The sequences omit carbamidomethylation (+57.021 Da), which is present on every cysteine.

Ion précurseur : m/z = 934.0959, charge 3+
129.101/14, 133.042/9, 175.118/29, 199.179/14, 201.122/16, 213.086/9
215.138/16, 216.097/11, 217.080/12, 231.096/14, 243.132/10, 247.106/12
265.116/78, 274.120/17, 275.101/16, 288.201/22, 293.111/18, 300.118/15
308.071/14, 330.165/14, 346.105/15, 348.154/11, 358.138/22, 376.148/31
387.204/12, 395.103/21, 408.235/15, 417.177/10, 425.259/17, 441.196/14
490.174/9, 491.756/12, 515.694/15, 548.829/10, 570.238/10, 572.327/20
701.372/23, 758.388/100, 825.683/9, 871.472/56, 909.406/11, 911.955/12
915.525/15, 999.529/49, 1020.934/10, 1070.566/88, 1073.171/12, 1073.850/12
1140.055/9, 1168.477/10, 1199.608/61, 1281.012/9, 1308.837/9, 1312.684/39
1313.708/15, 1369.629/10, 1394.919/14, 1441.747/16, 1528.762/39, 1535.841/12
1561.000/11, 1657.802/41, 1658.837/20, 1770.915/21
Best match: EYTESM(+15.99)CLLESELEAQLGEFHLR (prob. 0.99)
Mods: oxidation on M6; Theoretical neutral mass: 2799.2731 Da; Precursor mass error: -2.6 ppm; Residues whose order the peaks leave open: E1-Y2, T3-L9, S11-E12
Peak labels: imm(C(cam)) = 133.042 | y(1) = 175.118 | int(TE-18) = 213.086 | int(LE-28) = 215.138 | int(ES) = 217.080 | int(TE) = 231.096 | int(LE) = 243.132 | a(2) = 265.116 | int(CL) = 274.120 | b(2)-18 = 275.101 | y(2) = 288.201 | b(2) = 293.111 | int(M(+15.99)C) = 308.071 | int(LES) = 330.165 | b(3)-18 = 376.148 | int(CLL) = 387.204 | int(SM(+15.99)C) = 395.103 | y(3)-17 = 408.235 | y(3) = 425.259 | y(8)-17^2 = 491.756 | y(4) = 572.327 | y(5) = 701.372 | y(6) = 758.388 | y(7) = 871.472 | y(8) = 999.529 | y(9) = 1070.566 | y(10) = 1199.608 | y(11) = 1312.684 | y(13) = 1528.762 | y(14) = 1657.802

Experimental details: Sample: Homo sapiens. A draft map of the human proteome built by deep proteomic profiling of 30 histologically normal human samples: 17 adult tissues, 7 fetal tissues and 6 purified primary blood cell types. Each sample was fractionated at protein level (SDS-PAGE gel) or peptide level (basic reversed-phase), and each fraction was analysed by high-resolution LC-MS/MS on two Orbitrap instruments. Experimental condition: clinical group: histologically normal; time: fetal; material: heart; extract: basic reversed-phase peptide fractionation; method: basic reversed-phase fractionation, LTQ Orbitrap Elite; fraction: 04. Digestion: trypsin. Fragmentation: HCD.